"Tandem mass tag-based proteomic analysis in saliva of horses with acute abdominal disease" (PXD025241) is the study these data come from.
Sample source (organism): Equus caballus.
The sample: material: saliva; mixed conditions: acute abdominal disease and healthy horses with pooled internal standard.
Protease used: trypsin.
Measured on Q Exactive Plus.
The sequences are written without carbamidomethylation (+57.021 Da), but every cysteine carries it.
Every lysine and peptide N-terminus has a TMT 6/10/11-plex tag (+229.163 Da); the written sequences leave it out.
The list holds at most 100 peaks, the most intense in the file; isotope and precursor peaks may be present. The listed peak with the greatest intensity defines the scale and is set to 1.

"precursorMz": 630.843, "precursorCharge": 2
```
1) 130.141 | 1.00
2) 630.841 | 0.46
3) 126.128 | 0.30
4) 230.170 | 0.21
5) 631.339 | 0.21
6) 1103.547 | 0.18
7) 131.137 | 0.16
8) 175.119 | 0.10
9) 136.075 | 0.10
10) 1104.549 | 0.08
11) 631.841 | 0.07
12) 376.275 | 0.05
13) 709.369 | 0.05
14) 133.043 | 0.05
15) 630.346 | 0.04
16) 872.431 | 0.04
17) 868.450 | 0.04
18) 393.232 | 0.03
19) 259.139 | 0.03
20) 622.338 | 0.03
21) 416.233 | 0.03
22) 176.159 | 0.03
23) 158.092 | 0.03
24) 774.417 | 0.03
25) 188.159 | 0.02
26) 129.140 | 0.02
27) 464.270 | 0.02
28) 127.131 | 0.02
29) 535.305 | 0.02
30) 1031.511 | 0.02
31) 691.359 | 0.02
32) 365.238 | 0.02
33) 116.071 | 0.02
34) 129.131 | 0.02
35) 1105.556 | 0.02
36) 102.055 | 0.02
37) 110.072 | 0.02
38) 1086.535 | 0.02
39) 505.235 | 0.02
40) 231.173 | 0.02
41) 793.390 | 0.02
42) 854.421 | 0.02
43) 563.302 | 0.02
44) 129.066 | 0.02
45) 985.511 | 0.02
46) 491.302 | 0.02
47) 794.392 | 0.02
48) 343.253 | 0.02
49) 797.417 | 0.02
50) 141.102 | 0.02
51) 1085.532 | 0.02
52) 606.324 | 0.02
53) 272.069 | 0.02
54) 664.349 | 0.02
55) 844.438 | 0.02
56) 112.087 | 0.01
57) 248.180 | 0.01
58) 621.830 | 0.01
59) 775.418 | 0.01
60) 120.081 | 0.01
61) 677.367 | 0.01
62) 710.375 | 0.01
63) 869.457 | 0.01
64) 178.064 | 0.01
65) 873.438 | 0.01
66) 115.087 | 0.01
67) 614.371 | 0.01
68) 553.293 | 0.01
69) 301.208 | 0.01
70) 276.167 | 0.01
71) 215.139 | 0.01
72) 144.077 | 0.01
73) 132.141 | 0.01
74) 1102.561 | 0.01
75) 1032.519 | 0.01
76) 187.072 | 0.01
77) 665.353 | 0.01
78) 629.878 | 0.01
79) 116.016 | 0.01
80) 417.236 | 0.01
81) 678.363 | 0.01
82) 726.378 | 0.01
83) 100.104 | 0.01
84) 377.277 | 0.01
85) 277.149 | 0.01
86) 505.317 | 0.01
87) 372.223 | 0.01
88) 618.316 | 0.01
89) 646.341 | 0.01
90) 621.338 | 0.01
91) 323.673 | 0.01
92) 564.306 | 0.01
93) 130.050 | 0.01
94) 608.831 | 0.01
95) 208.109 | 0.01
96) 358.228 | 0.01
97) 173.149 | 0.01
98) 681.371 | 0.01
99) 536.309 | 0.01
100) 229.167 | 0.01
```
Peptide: YAASSYLTR - confident
Modifications: only the fixed ones
Formula: C54[13C]4H90N13[15N]O17
Explained intensity: 74%
Backbone bonds with an ion: 8 of 8
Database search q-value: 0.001
Neutral mass: 1259.671 Da
Explained peaks: 130.141 = reporter, 630.841 = precursor++, 126.128 = reporter, 230.170 = cleaved tag, 631.339 = precursor++ 13C, 131.137 = reporter, 175.119 = y1, 136.075 = immonium Y, 631.841 = precursor++ 13C2, 709.369 = b5, 872.431 = b6, 868.450 = y8, 393.232 = b1, 259.139 = y2-NH3, 622.338 = b4, 158.092 = y1-NH3, 129.140 = reporter, 464.270 = b2, 127.131 = reporter, 535.305 = b3, 691.359 = b5-H2O, 365.238 = a1, 129.131 = reporter, 231.173 = cleaved tag 13C, 854.421 = b6-H2O, 985.511 = b7, 797.417 = y7, 844.438 = a6, 112.087 = immonium R-NH3, 621.830 = precursor-H2O++, 710.375 = b5 13C, 869.457 = y8 13C, 873.438 = b6 13C, 276.167 = y2, 132.141 = reporter 13C, 726.378 = y6, 372.223 = y3-NH3, 621.338 = y5-H2O, 681.371 = a5, 536.309 = b3 13C
Probable second peptide in the scan: ADFTECCPADDK (3+), giving 376.275 = y1, 416.233 = b2, 491.302 = y2, 563.302 = b3, 606.324 = y3, 664.349 = b4, 677.367 = y4, 774.417 = y5, 793.390 = b5